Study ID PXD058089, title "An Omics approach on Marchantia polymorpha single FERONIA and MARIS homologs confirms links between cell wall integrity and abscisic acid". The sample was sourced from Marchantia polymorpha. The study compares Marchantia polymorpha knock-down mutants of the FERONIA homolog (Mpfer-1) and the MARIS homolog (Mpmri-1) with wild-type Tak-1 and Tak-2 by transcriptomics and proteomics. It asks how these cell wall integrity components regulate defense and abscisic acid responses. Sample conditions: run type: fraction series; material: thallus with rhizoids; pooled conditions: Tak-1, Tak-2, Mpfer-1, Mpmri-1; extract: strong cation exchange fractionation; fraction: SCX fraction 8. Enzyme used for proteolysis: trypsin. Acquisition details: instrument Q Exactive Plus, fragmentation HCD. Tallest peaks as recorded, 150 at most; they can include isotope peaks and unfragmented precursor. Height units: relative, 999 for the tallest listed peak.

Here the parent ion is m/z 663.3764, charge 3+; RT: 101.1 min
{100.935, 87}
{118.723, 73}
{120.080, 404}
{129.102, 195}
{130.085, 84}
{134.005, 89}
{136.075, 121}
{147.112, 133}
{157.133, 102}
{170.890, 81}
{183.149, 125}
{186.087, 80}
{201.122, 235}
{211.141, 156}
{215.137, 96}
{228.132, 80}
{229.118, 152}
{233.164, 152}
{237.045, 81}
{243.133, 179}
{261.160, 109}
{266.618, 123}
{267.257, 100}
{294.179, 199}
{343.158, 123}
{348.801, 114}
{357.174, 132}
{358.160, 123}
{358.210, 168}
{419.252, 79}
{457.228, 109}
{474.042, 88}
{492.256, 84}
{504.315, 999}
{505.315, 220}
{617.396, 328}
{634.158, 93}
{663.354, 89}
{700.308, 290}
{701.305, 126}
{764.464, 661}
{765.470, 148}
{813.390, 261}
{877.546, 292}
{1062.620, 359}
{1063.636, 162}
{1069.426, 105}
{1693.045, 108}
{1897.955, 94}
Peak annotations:
  147.11 y1
  294.18 y2
  504.32 y4
  617.40 y5
  764.46 y6
  877.55 y7
  1062.62 y10
  243.13 b2
  358.16 b3
  457.23 b4
  700.31 b6
  813.39 b7
  129.10 y1-H2O
  130.09 y1-NH3
  215.14 a2
  183.15 int LP-CO
  186.09 int GGA
  201.12 int DL-CO
  211.14 int LP
  228.13 int VQ
  229.12 int DL
  233.16 int LF-CO
  261.16 int LF
  343.16 int DVQ
  357.17 int QDL
  358.21 int FLP
  120.08 F immonium
  505.32 y4 iso1
  701.31 b6 iso1
  765.47 y6 iso1
Suggested sequence: LEDVQDLLGGALFLPLFK
How sure: 99%
Mass error: +2.2 ppm
Share of listed intensity explained: 78%
Bonds covered: 12 of 17
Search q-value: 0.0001
From protein: Cytochrome P450 (AXG93_4762s1110, A0A176W2W5)
Protein positions: 127-144
Taxon: Marchantia polymorpha
Residues whose order the peaks leave open: L1-E2, Q5-D6, G9-A11, P15-L16